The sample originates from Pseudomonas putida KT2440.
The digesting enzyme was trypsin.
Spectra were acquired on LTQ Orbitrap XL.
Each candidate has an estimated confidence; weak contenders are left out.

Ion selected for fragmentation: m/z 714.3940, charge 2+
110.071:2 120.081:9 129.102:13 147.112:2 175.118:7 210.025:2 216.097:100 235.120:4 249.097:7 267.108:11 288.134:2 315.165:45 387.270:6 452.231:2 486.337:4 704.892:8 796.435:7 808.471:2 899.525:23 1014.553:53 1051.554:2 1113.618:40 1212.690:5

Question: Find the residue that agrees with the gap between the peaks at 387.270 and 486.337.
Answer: The gap amounts to 99.067; the matching residue is valine (V) at residue mass 99.068.

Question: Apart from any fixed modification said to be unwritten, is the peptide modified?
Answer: None.

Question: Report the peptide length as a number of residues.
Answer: It contains 13 residues.

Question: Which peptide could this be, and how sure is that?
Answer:
1. TNVVDGQEVVIVR (confidence 0.99)

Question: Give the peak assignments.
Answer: 175.118 is y1+ | 216.097 is b2+ | 315.165 is b3+ | 387.270 is y3+ | 486.337 is y4+ | 899.525 is y8+ | 1014.553 is y9+ | 1113.618 is y10+ | 1212.690 is y11+

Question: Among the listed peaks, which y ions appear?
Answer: y1, y3, y4, y8, y9, y10 and y11.

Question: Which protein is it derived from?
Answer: Chemotaxis protein CheA (cheA, Q88EW4), residues 641 to 653.

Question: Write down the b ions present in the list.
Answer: b2 and b3.